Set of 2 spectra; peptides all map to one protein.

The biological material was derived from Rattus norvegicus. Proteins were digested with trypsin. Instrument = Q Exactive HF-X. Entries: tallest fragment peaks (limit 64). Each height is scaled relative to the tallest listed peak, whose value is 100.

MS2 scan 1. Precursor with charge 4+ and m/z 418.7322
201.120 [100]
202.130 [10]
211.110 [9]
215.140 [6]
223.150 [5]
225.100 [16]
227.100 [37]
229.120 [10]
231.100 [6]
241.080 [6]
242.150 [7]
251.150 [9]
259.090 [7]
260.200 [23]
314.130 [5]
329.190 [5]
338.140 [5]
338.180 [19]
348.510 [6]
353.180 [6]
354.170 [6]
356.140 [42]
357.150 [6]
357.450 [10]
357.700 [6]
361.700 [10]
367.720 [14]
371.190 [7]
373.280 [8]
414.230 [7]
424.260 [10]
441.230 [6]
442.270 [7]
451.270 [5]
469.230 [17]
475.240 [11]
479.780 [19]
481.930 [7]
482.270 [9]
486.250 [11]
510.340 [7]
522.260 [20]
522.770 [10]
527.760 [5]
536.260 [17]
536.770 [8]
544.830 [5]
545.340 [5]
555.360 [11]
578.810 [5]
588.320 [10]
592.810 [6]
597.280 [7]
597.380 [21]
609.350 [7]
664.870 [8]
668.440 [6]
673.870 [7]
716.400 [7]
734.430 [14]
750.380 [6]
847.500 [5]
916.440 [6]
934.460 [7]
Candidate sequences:
* EVPEELQLHSHLLK	confident
Peak assignments:
* 201.120 = a(2)
* 211.110 = b(2)-18
* 229.120 = b(2)
* 260.200 = y(2)
* 338.180 = internal LHS
* 353.180 = internal ELQ-18
* 367.720 = y(6)^2
* 371.190 = internal ELQ
* 373.280 = y(3)
* 414.230 = precursor-18^4
* 424.260 = y(7)^2
* 469.230 = internal PEEL
* 475.240 = internal LHSH
* 479.780 = y(8)-17^2
* 481.930 = y(12)^3
* 510.340 = y(4)
* 544.830 = y(9)^2
* 597.380 = y(5)
* 609.350 = y(10)^2
* 664.870 = y(11)-18^2
* 673.870 = y(11)^2
* 734.430 = y(6)
* 847.500 = y(7)

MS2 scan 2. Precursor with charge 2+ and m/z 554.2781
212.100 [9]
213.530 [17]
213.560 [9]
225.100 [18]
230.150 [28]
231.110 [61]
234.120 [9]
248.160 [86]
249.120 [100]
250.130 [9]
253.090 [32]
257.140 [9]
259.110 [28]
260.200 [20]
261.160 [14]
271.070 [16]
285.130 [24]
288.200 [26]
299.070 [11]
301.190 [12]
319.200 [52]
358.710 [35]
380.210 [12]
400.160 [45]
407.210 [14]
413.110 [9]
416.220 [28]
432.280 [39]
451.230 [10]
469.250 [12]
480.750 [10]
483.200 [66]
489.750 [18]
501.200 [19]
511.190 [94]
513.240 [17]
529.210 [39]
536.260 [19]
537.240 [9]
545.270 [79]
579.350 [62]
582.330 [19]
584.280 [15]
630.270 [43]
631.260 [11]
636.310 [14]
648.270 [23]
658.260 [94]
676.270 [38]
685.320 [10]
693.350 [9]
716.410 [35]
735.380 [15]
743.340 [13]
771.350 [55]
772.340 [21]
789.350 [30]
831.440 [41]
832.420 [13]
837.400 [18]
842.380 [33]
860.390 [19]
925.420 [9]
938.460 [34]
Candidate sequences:
* EFDHFLATK	confident
Peak assignments:
* 230.150 = y(2)-18
* 248.160 = y(2)
* 249.120 = a(2)
* 259.110 = b(2)-18
* 261.160 = internal FL
* 301.190 = y(3)-18
* 319.200 = y(3)
* 358.710 = y(6)^2
* 400.160 = internal FDH
* 407.210 = y(7)-18^2
* 416.220 = y(7)^2
* 432.280 = y(4)
* 480.750 = y(8)-18^2
* 489.750 = y(8)^2
* 511.190 = b(4)-18
* 529.210 = b(4)
* 545.270 = precursor-18^2
* 579.350 = y(5)
* 658.260 = b(5)-18
* 676.270 = b(5)
* 716.410 = y(6)
* 771.350 = b(6)-18
* 789.350 = b(6)
* 831.440 = y(7)
* 842.380 = b(7)-18
* 860.390 = b(7)

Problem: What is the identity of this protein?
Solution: 2-oxoadipate dehydrogenase complex component E1 (Dhtkd1, Q4KLP0).

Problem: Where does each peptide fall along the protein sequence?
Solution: EFDHFLATK (175-183), EVPEELQLHSHLLK (540-553).

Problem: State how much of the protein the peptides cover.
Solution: The peptides include 23 of the 920 residues of the protein (2%).